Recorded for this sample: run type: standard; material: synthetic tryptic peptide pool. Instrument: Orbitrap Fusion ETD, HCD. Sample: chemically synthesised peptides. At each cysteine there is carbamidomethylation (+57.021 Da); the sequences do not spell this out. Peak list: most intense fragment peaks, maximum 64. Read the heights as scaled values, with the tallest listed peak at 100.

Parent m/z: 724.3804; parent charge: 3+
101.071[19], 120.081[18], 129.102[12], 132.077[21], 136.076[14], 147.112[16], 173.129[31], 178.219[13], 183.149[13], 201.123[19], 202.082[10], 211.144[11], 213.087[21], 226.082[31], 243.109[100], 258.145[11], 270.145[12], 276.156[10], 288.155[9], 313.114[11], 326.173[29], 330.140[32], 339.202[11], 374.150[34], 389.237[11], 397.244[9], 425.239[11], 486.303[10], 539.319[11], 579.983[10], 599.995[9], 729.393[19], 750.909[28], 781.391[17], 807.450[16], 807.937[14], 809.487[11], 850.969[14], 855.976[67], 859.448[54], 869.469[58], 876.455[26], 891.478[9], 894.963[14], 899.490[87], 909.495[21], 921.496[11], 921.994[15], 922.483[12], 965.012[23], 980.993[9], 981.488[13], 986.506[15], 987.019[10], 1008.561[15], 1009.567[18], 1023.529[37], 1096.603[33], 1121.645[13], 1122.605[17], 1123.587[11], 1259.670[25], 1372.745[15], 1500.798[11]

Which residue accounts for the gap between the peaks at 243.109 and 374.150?
The match is methionine (M): gap 131.041, residue mass 131.040.

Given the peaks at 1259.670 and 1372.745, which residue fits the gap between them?
gap=113.075; residue=leucine or isoleucine (L/I); residue mass=113.084

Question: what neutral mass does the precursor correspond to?
(m/z − 1.00728) × 3 = 2170.119 Da.

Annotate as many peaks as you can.
243.11: b2
899.49: y17(2+)
374.15: b3
1096.60: y10
226.08: b2-NH3
750.91: y14(2+)
1259.67: y11
965.01: y18(2+)
101.07: imm. Q
1009.57: y9
807.45: y15(2+)
147.11: y1
1372.75: y12
136.08: imm. Y
850.97: y16(2+)
129.10: y1-H2O
258.15: y2-H2O
389.24: y3
921.50: y8-NH3
1500.80: y14
539.32: int. PSLGAL
809.49: y7
276.16: y2
600.00: y17(3+)

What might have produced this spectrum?
NQMPSLGALYSAEHGLLLEK
Posterior probability: 99%